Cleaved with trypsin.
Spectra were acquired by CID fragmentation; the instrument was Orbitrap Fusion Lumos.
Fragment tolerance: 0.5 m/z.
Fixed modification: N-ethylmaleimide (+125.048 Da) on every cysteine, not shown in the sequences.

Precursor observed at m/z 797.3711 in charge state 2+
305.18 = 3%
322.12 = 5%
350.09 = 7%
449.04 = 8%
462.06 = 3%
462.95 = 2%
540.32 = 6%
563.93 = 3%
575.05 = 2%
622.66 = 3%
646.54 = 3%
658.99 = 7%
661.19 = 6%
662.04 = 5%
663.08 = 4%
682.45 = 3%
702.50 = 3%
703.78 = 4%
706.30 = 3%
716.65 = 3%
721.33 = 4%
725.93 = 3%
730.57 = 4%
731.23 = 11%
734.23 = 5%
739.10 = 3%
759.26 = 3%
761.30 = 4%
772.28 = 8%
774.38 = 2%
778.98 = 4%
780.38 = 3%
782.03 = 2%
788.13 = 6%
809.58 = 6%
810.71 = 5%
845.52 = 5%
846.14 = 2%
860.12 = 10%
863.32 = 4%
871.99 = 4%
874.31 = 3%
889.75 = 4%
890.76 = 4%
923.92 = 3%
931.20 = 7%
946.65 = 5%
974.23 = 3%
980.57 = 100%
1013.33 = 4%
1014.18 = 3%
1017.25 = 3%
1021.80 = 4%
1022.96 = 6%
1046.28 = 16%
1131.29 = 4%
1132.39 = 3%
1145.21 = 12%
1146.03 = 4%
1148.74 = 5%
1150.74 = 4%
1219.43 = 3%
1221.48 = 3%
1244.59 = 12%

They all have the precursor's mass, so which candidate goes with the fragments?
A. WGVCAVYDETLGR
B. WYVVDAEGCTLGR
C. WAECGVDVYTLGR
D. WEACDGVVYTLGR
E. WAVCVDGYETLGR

It's B: WYVVDAEGCTLGR.

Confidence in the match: 0.99
Peak assignments: 1046.28 (y9), 1145.21 (y10), 1244.59 (y11), 731.23 (y6), 860.12 (y7), 449.04 (b3), 931.20 (y8), 350.09 (b2), 734.23 (b6), 322.12 (a2), 863.32 (b7), 1146.03 (y10+i)